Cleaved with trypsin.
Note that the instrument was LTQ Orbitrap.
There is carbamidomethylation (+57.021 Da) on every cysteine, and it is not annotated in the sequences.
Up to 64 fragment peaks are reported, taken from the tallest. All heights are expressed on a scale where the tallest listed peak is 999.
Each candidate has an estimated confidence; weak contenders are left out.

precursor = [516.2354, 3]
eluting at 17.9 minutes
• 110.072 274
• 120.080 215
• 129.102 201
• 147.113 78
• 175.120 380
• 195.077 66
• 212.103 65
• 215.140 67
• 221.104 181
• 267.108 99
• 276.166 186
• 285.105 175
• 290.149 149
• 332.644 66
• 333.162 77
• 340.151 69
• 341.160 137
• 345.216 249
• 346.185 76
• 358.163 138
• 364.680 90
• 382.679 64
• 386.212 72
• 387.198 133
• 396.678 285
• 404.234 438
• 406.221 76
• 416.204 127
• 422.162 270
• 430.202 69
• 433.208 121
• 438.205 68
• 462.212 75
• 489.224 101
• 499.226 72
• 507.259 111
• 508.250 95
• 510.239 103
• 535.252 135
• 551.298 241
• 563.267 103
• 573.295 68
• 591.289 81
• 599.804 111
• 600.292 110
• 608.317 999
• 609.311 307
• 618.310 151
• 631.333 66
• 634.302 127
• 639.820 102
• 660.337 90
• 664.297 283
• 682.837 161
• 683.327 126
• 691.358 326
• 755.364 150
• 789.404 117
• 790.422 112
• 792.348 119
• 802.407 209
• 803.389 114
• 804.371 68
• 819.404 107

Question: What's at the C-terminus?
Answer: Arginine, R.

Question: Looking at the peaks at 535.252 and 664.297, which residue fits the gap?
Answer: That is a gap of 129.045, so it matches glutamate (E) (residue mass 129.043).

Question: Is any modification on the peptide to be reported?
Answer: Modified: yes (oxidation on M1 and oxidation on M7).

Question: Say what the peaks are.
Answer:
- y5+, 608.317
- y1+, 175.120
- y6-CH4SO+, 691.358
- b6++, 396.678
- b5+, 664.297
- imm(H), 110.072
- b3+, 422.162
- y4+, 551.298
- imm(F), 120.080
- y2+, 276.166
- b2-CH4SO+, 221.104
- b2+, 285.105
- y6+, 755.364
- b3-CH4SO+, 358.163
- b4+, 535.252
- y3-NH3+, 387.198
- y7-H2O++, 433.208
- b6+, 792.348
- b5-CH4SO+, 600.292
- y9++, 563.267
- precursor-H2O+++, 510.239
- int(HLEQ), 508.250
- y5-NH3+, 591.289
- y3-H2O+, 386.212
- b5++, 332.644

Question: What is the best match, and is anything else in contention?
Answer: M(+15.99)HHLEQM(+15.99)GFQTR [firm]

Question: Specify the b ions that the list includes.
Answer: b2, b3, b4, b5 and b6.